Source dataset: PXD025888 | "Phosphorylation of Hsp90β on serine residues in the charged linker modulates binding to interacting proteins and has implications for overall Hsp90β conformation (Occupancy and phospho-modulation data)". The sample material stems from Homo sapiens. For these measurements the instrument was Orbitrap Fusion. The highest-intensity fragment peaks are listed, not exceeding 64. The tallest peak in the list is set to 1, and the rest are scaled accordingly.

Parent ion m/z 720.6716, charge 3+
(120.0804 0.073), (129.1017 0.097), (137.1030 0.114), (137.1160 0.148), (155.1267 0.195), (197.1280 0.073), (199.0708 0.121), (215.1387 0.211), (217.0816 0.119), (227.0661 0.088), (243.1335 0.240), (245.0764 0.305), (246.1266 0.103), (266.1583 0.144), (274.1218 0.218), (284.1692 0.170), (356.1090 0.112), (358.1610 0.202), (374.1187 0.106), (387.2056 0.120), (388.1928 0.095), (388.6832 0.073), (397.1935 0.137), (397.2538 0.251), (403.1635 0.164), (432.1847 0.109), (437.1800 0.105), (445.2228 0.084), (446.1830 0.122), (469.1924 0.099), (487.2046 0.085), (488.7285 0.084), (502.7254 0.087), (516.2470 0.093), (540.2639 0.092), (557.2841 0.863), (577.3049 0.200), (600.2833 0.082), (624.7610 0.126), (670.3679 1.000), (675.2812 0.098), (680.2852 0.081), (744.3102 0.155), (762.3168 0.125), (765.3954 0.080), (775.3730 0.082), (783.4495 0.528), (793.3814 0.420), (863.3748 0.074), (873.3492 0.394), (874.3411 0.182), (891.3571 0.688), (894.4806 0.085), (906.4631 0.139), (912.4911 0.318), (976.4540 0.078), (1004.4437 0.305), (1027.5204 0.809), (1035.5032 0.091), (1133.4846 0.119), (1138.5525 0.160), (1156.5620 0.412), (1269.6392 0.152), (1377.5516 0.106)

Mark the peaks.
y1 +K(+8) (155.1267) | y2 +E (284.1692) | y3 +L (397.2538) | y4 +C(cam) (557.2841) | y5 +L (670.3679) | y6 +I (783.4495) | y7 +E (912.4911) | y8 +D (1027.5204) | y9 +E (1156.5620) | y10 +L (1269.6392) | b5 (675.2812) | b6 +S (762.3168) | b7 +E (891.3571) | b7 2+ (446.1830) | b8 +L (1004.4437) | b8 2+ (502.7254) | b9 +E (1133.4846) | b10 2+ +D (624.7610) | b11 +E (1377.5516) | y1-H2O (137.1160) | y2-H2O (266.1583) | y7-H2O (894.4806) | y9-H2O (1138.5525) | b5-H3PO4 (577.3049) | b6-H2O (744.3102) | b7-H3PO4 (793.3814) | b7-H2O (873.3492) | b7-H3PO4 2+ (397.1935) | b7-H2O 2+ (437.1800) | b8-H3PO4 (906.4631) | b9-H3PO4 (1035.5032) | a7 (863.3748) | a8 (976.4540) | int(SE-H2O) (199.0708) | int(EL-CO) (215.1387) | int(SE) (217.0816) | int(ED-H2O) (227.0661) | int(EL) (243.1335) | int(ED) (245.0764) | int(LC(cam)-CO) (246.1266) | int(LC(cam)) (274.1218) | int(EDE-H2O) (356.1090) | int(LED) (358.1610) | int(EDE) (374.1187) | int(ILC(cam)) (387.2056) | int(C(cam)LE) (403.1635) | int(ELED) (487.2046) | int(EILC(cam)) (516.2470) | b7-H2O isotope (874.3411)

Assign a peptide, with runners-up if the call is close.
1) LNR(+10)S(ph)NSELEDEILC(cam)LEK(+8) [secure]

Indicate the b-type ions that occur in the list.
b5, b6, b7, b8, b9, b10 and b11.

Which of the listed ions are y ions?
y1, y2, y3, y4, y5, y6, y7, y8, y9 and y10.